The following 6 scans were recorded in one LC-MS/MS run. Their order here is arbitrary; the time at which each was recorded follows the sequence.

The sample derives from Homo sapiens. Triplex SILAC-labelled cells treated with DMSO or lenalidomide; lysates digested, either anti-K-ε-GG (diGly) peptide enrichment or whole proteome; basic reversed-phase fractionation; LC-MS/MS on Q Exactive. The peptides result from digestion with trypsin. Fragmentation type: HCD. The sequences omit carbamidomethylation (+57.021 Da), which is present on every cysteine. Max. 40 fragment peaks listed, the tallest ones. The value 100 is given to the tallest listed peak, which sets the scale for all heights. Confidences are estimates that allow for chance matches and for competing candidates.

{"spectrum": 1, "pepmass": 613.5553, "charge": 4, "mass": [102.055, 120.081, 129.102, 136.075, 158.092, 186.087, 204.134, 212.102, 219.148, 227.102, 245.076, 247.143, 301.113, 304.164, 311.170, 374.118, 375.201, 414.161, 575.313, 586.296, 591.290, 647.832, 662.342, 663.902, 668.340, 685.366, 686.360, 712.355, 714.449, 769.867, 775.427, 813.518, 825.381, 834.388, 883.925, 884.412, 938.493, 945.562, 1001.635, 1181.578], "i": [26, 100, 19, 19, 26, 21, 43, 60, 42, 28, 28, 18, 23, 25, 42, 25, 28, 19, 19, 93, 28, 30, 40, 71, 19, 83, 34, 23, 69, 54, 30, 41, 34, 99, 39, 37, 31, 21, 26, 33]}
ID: VFGAPNVVEDEIDQYLSKQDGK
Reliability: confident, 99%
Matched peaks: 204.134 y2 | 575.313 y5 | 662.342 y6 | 775.427 y7 | 938.493 y8 | 1181.578 y10 | 591.290 y10++ | 647.832 y11++ | 712.355 y12++ | 769.867 y13++ | 834.388 y14++ | 883.925 y15++ | 247.143 b2 | 304.164 b3 | 375.201 b4 | 586.296 b6 | 685.366 b7 | 129.102 y1-H2O | 825.381 y14-H2O++ | 668.340 b7-NH3 | 219.148 a2 | 212.102 PN internal | 245.076 ED internal | 301.113 QDG internal | 311.170 PNV internal | 374.118 EDE internal | 102.055 imm(E) | 120.081 imm(F) | 136.075 imm(Y)
Recorded at 88.3 min

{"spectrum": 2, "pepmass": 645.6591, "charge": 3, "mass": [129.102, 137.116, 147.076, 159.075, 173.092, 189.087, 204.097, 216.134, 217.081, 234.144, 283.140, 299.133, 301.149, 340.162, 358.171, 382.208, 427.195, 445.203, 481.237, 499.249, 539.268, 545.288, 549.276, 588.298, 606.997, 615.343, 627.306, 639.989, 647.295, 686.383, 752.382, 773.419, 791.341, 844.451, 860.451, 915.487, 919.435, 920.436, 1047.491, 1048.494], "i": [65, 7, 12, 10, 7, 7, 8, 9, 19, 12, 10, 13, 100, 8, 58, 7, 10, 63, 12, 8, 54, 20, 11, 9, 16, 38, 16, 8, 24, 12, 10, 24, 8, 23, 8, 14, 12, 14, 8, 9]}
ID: TDSKTEEKTAASAPANVSK
Reliability: confident, 99%
Matched peaks: 234.144 y2 | 615.343 y6 | 686.383 y7 | 773.419 y8 | 844.451 y9 | 915.487 y10 | 752.382 y15++ | 217.081 b2 | 791.341 b7 | 919.435 b8 | 129.102 y1-H2O | 216.134 y2-H2O | 189.087 a2 | 639.989 precursor-NH3+++ | 283.140 PAN internal | 301.149 NVS internal | 382.208 PANV internal | 920.436 b8 13C
Recorded at 16.7 min

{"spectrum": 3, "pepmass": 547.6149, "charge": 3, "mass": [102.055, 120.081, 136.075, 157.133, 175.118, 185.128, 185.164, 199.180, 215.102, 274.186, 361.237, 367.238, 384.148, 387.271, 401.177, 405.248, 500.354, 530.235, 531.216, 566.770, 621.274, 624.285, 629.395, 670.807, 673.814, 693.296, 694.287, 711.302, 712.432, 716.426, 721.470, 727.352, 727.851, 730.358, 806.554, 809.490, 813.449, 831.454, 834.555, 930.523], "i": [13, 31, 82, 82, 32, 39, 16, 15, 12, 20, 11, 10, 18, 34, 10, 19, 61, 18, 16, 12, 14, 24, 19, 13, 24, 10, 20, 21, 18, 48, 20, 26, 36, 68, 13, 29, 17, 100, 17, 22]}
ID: QNSAFYVDSELLVR
Reliability: confident, 99%
Matched peaks: 175.118 y1 | 274.186 y2 | 387.271 y3 | 500.354 y4 | 629.395 y5 | 716.426 y6 | 831.454 y7 | 930.523 y8 | 401.177 b4 | 711.302 b6 | 813.449 y7-H2O | 384.148 b4-NH3 | 530.235 b5-H2O | 531.216 b5-NH3 | 693.296 b6-H2O | 694.287 b6-NH3 | 215.102 VD internal | 102.055 imm(E) | 120.081 imm(F) | 136.075 imm(Y)
Recorded at 72.8 min

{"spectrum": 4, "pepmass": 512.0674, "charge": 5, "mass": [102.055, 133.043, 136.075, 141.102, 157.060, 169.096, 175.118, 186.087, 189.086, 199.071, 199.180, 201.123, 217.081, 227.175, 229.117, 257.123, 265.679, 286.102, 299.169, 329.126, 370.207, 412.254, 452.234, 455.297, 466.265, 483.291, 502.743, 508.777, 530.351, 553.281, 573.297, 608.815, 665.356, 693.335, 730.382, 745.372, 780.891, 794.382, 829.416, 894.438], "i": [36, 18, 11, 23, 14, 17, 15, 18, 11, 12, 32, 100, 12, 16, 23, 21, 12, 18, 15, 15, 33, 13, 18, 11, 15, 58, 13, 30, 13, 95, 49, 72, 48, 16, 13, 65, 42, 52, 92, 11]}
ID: IIANALSSEPACLAEIEEDKARR
Reliability: confident, 99%
Matched peaks: 175.118 y1 | 530.351 y4 | 265.679 y4++ | 452.234 y7++ | 508.777 y8++ | 573.297 y9++ | 608.815 y10++ | 665.356 y11++ | 745.372 y12++ | 780.891 y13++ | 829.416 y14++ | 553.281 y14+++ | 227.175 b2 | 412.254 b4 | 483.291 b5 | 466.265 b5-NH3 | 199.180 a2 | 455.297 a5 | 141.102 PA-CO internal | 169.096 PA internal | 186.087 AN internal | 189.086 SE-CO internal | 199.071 SE-H2O internal | 201.123 LS internal | 217.081 SE internal | 257.123 ANA internal | 299.169 IAN internal | 329.126 PAC internal | 370.207 IANA internal | 102.055 imm(E) | 133.043 imm(C(cam))
Recorded at 61.9 min

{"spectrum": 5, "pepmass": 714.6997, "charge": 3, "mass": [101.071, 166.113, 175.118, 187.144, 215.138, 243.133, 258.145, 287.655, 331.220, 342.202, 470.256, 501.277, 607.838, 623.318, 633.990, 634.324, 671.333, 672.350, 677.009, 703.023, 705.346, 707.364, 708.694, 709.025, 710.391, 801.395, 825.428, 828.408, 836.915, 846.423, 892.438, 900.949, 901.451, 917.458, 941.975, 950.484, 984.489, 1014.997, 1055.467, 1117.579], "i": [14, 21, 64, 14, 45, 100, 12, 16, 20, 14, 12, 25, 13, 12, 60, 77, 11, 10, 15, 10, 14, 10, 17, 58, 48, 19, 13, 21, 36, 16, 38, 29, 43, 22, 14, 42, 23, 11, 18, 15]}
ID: LEVQAEEERKQVENERR
Reliability: confident, 99%
Matched peaks: 175.118 y1 | 331.220 y2 | 166.113 y2++ | 287.655 y4++ | 607.838 y9++ | 672.350 y10++ | 801.395 y12++ | 836.915 y13++ | 900.949 y14++ | 950.484 y15++ | 633.990 y15+++ | 1014.997 y16++ | 677.009 y16+++ | 243.133 b2 | 342.202 b3 | 470.256 b4 | 984.489 b16++ | 828.408 y13-NH3++ | 892.438 y14-NH3++ | 941.975 y15-NH3++ | 215.138 a2 | 708.694 precursor-H2O+++ | 709.025 precursor-NH3+++ | 101.071 imm(Q) | 634.324 y15+++ 13C | 901.451 y14++ 13C
Recorded at 24.5 min

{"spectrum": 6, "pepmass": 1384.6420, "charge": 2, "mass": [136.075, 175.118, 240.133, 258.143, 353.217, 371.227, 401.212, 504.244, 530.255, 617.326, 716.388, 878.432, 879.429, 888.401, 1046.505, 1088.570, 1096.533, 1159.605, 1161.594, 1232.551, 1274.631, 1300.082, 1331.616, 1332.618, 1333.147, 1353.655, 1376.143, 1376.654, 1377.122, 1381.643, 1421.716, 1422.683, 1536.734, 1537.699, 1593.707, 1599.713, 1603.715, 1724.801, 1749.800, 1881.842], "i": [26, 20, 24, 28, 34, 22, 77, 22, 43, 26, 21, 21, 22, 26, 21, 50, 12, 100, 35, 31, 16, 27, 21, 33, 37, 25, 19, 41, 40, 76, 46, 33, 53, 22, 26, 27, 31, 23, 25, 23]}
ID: AVSIIECDMNVDFDAPLGYKEPER
Reliability: confident, 99%
Matched peaks: 175.118 y1 | 401.212 y3 | 530.255 y4 | 878.432 y7 | 1088.570 y9 | 1159.605 y10 | 1274.631 y11 | 1536.734 y13 | 258.143 b3 | 371.227 b4 | 888.401 b8 | 1232.551 b11 | 240.133 b3-H2O | 353.217 b4-H2O | 136.075 imm(Y) | 879.429 y7 13C
Recorded at 78.5 min